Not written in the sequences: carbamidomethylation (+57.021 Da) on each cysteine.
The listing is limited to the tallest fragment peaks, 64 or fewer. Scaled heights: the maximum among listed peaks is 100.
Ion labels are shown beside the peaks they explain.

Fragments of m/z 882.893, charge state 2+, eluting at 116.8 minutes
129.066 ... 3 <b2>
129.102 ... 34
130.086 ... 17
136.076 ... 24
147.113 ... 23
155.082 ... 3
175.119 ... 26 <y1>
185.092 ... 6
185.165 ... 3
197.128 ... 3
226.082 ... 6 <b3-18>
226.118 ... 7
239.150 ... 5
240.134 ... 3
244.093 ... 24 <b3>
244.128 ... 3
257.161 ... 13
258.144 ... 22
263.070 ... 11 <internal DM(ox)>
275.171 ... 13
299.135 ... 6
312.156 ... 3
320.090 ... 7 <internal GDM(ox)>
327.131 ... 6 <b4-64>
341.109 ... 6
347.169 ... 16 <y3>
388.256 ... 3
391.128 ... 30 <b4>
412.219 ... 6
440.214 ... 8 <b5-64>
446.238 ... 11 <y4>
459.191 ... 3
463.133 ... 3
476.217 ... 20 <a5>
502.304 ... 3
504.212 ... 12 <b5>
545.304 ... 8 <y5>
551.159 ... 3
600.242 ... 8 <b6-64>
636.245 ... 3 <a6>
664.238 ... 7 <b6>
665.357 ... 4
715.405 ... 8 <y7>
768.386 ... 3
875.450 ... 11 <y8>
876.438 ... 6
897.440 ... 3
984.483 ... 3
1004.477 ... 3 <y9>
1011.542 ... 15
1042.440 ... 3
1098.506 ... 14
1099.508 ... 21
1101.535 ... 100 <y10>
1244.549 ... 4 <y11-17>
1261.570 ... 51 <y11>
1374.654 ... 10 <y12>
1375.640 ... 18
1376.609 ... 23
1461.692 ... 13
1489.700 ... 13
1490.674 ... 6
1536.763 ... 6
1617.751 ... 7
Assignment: AGDM(ox)ICPECGLVVGDR
Probability: 0.99
Cleavages seen: 12 of 15
Organism: Homo sapiens

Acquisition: Organism: Homo sapiens. Experimental condition: material: cell line; strain: HEYA8. Digestion: trypsin. Precursors were fragmented using HCD.